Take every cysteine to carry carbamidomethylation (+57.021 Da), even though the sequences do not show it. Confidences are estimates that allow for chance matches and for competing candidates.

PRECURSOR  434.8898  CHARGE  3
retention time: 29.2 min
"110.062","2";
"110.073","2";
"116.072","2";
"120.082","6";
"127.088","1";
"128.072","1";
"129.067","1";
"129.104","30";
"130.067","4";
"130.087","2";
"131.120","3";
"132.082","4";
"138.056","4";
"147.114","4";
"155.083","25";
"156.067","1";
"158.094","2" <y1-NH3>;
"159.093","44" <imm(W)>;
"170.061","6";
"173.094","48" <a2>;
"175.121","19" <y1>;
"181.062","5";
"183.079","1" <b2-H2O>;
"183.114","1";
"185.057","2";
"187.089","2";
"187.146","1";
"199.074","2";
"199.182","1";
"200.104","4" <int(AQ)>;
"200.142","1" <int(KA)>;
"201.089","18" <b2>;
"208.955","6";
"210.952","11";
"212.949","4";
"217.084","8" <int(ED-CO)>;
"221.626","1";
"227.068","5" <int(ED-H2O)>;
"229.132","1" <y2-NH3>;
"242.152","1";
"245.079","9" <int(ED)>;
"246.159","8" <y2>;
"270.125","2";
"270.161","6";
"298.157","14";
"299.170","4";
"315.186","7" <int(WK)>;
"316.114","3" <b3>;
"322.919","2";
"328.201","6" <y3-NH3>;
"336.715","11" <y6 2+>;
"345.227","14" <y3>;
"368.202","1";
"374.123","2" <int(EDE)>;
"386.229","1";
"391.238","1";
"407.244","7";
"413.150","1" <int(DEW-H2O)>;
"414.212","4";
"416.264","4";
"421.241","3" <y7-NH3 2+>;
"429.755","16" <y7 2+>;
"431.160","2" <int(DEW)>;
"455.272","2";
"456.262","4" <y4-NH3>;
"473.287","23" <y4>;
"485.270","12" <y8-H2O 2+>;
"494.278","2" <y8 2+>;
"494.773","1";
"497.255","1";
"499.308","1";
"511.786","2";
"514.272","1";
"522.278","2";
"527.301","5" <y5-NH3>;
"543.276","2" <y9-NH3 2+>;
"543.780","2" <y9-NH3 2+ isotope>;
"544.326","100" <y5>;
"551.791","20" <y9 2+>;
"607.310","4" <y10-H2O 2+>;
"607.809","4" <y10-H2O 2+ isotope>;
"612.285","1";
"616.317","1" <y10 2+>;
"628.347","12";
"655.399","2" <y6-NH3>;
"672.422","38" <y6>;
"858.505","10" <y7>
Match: AEDEWKAQVAR (prob. 0.99)
Modifications: none; Explained intensity: 70%; Backbone bonds with an ion: 10 of 10; Source protein: Nuclear mitotic apparatus protein 1 (NUMA1, Q14980); Taxon: Homo sapiens; Precursor neutral mass: 1301.648 Da; Stretches of unproven order: none

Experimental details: organism=Homo sapiens. Proteins were subjected to digestion with trypsin. Which fragmentation method? HCD.